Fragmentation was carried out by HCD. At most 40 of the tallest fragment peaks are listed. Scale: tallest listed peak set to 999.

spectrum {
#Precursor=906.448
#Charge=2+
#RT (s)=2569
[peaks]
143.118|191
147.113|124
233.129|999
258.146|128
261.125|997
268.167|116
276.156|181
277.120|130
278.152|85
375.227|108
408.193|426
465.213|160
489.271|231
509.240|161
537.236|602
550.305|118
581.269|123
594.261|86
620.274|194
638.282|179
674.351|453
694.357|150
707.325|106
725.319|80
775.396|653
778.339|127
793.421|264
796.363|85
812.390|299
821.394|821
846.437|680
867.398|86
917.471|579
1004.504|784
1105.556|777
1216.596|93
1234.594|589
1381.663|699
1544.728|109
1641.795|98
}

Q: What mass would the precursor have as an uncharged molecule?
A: M = (m/z − 1.00728) × 2 = 1810.881 Da.

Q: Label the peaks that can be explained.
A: 147.113: y1 +K; 276.156: y2 +E; 375.227: y3 +V; 489.271: y4 +N; 674.351: y6 +GQ; 775.396: y7 +T; 846.437: y8 +A; 917.471: y9 +A; 1004.504: y10 +S; 1105.556: y11 +T; 1234.594: y12 +E; 1381.663: y13 +F; 1544.728: y14 +Y; 1641.795: y15 +P; 821.394: y15(2+); 268.167: b3 +GIP; 258.146: y2-H2O; 1216.596: y12-H2O; 812.390: y15-H2O(2+); 143.118: a2; 233.129: internal-PY-CO; 261.125: internal-PY; 277.120: internal-FE; 408.193: internal-PYF; 537.236: internal-PYFE; 638.282: internal-PYFET; 725.319: internal-PYFETS

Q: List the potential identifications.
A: GIPYFETSAATGQNVEK
ID confidence: 99%